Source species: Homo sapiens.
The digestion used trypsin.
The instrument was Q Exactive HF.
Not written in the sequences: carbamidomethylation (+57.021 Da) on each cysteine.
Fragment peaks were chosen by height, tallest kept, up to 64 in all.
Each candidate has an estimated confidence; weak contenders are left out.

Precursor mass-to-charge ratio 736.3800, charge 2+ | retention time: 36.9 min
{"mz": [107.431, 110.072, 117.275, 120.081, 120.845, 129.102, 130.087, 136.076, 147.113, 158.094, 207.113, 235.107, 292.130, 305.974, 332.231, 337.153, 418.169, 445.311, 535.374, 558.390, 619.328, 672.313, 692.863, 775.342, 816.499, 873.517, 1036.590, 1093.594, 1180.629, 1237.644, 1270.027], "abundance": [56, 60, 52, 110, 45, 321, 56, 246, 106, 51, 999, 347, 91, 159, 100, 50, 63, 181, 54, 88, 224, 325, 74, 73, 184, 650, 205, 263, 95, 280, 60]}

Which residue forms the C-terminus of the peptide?
It is lysine (K).

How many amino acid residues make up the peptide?
The peptide is 15 residues long.

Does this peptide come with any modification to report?
None to report.

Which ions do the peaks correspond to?
147.113 y1, 332.231 y3, 445.311 y4, 558.390 y5, 816.499 y8, 873.517 y9, 1036.590 y10, 1093.594 y11, 1180.629 y12, 1237.644 y13, 619.328 y13^2, 692.863 y14^2, 235.107 b2, 292.130 b3, 129.102 y1-H2O, 130.087 y1-NH3, 418.169 b5-H2O, 207.113 a2, 120.081 imm. F, 136.076 imm. Y

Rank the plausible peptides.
{"SFGSGYGGNSLLGKK": "99%"}

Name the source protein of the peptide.
Phosphoenolpyruvate carboxykinase, cytosolic [GTP] (PCK1, P35558), residues 230 to 244; it is shared, with other genes numbering 1.

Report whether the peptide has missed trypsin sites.
1 (after K14).

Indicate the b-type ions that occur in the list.
b2 and b3.

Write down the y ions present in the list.
y1, y3, y4, y5, y8, y9, y10, y11, y12, y13 and y14.